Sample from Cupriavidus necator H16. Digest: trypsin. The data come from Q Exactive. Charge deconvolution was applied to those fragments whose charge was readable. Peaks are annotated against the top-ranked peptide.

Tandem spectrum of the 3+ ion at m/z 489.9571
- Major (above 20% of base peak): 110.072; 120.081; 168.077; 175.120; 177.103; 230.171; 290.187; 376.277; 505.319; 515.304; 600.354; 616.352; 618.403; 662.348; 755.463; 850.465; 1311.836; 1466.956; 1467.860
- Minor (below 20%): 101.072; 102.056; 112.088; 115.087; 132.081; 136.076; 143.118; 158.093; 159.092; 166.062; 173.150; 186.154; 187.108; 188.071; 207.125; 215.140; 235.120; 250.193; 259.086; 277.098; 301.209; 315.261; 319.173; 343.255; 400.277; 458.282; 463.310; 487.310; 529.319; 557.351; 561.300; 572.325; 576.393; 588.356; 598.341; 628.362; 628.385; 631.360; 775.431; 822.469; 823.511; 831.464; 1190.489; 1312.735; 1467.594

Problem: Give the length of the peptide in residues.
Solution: 9 residues long.

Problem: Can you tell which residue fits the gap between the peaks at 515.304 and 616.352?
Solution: A gap of 101.048 fits threonine (T), residue mass 101.048.

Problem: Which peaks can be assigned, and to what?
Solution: intact tag = 230.171, b4 = 616.352, y1 = 376.277, b3 = 515.304, y3 = 618.403, y2 = 505.319, imm H = 110.072, parent = 1467.860, y4 = 755.463, b6 = 850.465, b4-H2O = 598.341, a6 = 822.469, imm E = 102.056, b1 = 343.255, a3 = 487.310, a1 = 315.261, b2 = 400.277, a4 = 588.356

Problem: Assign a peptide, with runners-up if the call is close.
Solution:
1) [+229.1629]-LGDTPHLEK[+229.1629] (confidence 0.99)

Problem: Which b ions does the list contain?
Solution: b1, b2, b3, b4 and b6.